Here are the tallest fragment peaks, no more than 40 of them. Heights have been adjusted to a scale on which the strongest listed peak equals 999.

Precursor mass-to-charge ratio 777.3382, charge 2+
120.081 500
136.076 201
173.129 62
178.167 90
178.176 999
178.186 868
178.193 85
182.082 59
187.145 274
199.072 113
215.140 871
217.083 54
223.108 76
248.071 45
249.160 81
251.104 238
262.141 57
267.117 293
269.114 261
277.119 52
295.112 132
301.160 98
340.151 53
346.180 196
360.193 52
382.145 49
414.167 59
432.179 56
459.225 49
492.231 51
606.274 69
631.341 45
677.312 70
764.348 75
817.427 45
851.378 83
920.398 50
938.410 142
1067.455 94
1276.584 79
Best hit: (pyro)-QDLFESSSANTEDK
P(correct): 99%
Mass error: +5.7 ppm; Matched intensity: 20%; Cleavages seen: 9 of 13; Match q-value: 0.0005; Protein match: Serine/threonine-protein phosphatase 6 regulatory subunit 3 (Ppp6r3, Q922D4); Location: 630-643; Organism: Mus musculus; Order not shown by the fragments: Q1-L3, T11-E12, D13-K14
What each peak is: [(120.081, "immonium F"), (199.072, "a2"), (262.141, "y2"), (340.151, "b3"), (492.231, "y4"), (606.274, "y5"), (677.312, "y6"), (764.348, "y7"), (851.378, "y8"), (920.398, "y9-H2O"), (938.410, "y9"), (1067.455, "y10")]

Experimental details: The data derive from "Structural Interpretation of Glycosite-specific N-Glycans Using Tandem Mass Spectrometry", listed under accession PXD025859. Digest: trypsin. The fragmentation method was HCD, and the measurements were made on Orbitrap Fusion Lumos.